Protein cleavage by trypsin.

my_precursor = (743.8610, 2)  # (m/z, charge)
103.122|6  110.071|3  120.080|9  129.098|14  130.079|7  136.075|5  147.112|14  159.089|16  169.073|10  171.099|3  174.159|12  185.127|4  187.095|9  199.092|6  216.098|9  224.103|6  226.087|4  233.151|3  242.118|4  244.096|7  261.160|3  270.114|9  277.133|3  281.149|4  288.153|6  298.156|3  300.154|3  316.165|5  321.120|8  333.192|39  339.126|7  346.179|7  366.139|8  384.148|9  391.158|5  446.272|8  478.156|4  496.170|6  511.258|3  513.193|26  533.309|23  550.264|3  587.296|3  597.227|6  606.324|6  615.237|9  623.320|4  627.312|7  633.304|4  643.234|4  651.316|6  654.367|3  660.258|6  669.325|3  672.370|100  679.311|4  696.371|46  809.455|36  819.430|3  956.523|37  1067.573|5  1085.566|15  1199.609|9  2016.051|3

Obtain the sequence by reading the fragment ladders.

The precursor ion (m/z 743.8610, charge 2+) has a neutral mass of 1485.707 Da.

Beginning at water plus a proton (19.018), read the y ions from the C-terminus:
y1 147.112: +128.094 = K
y2 333.192: +186.080 = W
y3 446.272: +113.080 = L/I
y4 533.309: +87.037 = S
y5 696.371: +163.062 = Y
y6 809.455: +113.084 = L/I
y7 956.523: +147.068 = F
y8 1085.566: +129.043 = E
y9 1199.609: +114.043 = N
Beyond the last y ion, up to the whole peptide (MH+): 287.11 = an unread stretch

What the steps support is <gap 287.11>NEFLYSLWK; they leave the rest open. Read L as L or I.

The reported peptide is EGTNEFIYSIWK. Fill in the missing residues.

EGT accounts for the 287.11 gap (calc. 287.112).
Total: 1485.714 Da calculated, 1485.707 Da from the precursor.

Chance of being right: 99%
What each peak is: {"imm F": 120.080, "imm Y": 136.075, "y1": 147.112, "internal TN": 216.098, "internal FI": 261.160, "y2-NH3": 316.165, "y2": 333.192, "b4-H2O": 384.148, "internal NEF": 391.158, "y3": 446.272, "internal FIYS": 511.258, "b5-H2O": 513.193, "y4": 533.309, "internal YSIW": 550.264, "b6-H2O": 660.258, "y5": 696.371, "y6": 809.455, "y7": 956.523, "y8": 1085.566, "y9": 1199.609}